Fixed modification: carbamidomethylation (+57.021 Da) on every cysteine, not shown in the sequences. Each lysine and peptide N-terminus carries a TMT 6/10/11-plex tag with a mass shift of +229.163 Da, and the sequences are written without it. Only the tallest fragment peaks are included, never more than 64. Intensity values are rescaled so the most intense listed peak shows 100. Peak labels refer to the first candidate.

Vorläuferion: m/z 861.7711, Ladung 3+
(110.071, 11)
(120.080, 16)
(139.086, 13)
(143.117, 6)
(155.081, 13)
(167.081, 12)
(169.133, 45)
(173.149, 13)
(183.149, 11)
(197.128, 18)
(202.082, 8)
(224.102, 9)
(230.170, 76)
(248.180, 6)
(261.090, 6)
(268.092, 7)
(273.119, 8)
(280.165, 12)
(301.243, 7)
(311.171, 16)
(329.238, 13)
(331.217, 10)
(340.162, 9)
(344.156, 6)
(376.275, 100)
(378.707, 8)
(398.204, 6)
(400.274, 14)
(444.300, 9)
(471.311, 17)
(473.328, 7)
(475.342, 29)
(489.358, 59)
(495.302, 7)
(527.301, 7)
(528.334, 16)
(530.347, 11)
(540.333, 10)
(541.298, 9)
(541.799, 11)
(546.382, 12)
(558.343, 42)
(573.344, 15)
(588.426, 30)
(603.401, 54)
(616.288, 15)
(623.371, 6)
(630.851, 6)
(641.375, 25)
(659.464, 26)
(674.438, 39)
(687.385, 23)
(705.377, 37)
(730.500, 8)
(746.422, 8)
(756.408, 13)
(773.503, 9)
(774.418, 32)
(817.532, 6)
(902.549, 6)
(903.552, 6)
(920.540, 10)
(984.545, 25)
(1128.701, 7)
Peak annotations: {"tag ion": 230.17, "a1": 301.24, "b1": 329.24, "int PGGQ": 340.16, "y1": 376.28, "b2": 400.27, "b3": 471.31, "y2": 475.34, "a4": 530.35, "b4-H2O": 540.33, "y3": 546.38, "b4": 558.34, "y4": 603.40, "b5-CH4SO": 641.38, "y5": 674.44, "b5": 705.38, "y6": 773.50, "y7": 902.55, "y7 isotope": 903.55}
Ranked matches: {"VAASM(ox)PLS(ph)PGGQMEEVAGAVK": 0.99}
Formula: C102[13C]8H186N25[15N]2O37PS2
Calculated mass: 2582.2891 Da
Error: +0.9 ppm
Source protein: Histone-lysine N-methyltransferase 2B (KMT2B, Q9UMN6)

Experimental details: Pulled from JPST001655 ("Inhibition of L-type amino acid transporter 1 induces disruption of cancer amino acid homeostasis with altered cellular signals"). Sample organism: Homo sapiens. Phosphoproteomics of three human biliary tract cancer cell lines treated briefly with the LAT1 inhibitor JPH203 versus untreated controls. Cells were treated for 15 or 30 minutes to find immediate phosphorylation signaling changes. Sample conditions: material: biliary tract cancer cells; strain: KKU-100; time: 15 min; extract: Fe(III)-IMAC phosphopeptide enrichment. The proteins underwent trypsin digestion. Run on Q Exactive.